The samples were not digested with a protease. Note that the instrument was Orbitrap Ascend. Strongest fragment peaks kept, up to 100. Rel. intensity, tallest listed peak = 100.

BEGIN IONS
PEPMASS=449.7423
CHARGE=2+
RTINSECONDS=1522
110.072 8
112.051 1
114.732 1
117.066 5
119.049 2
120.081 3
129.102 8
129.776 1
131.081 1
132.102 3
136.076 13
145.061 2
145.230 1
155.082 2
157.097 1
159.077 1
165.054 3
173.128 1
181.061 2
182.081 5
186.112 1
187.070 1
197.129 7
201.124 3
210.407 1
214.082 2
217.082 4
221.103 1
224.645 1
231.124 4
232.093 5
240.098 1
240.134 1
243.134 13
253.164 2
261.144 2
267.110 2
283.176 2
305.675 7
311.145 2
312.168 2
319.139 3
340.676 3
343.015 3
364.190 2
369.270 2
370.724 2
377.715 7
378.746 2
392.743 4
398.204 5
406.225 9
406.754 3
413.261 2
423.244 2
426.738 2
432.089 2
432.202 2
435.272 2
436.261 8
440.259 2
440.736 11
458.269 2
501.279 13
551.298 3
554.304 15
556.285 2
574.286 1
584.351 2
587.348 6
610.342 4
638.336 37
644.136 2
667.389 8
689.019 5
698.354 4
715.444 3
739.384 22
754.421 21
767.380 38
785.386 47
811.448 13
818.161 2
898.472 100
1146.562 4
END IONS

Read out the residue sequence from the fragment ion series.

Neutral mass 897.470 Da (precursor m/z 449.7423, 2+).

y ladder from the C-terminus, baseline water + proton = 19.018:
y1 132.102: +113.084 = L/I
y2 261.144: +129.042 = E
y3 398.204: +137.060 = H
y4 554.304: +156.100 = R
y5 667.389: +113.085 = L/I
y6 754.421: +87.032 = S
y7 811.448: +57.027 = G
How far from the last y ion to MH+? 87.03 = S

b series, read from the N-terminus, starting from a proton (1.007):
b2 145.061: +144.054 = a gap consistent with G + S
b3 232.093: +87.032 = S
b5 501.279: +269.186 = a gap consistent with L/I + R
b6 638.336: +137.057 = H
b7 767.380: +129.044 = E
Delta mass, final b ion to full peptide (MH+ minus water): 113.09 = L/I

The matched sequence, SGSIRHEL, has a theoretical mass of 897.467 Da. Note that the steps do not separate L from I.

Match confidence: 0.99
Explained peaks:
132.102 y1+
261.144 y2+
398.204 y3+
554.304 y4+
667.389 y5+
754.421 y6+
377.715 y6++
811.448 y7+
406.225 y7++
145.061 b2+
232.093 b3+
501.279 b5+
638.336 b6+
767.380 b7+
243.134 y2-H2O+
214.082 b3-H2O+
117.066 a2+
610.342 a6+
739.384 a7+
440.736 parent-H2O++
898.472 parent+
110.072 immonium H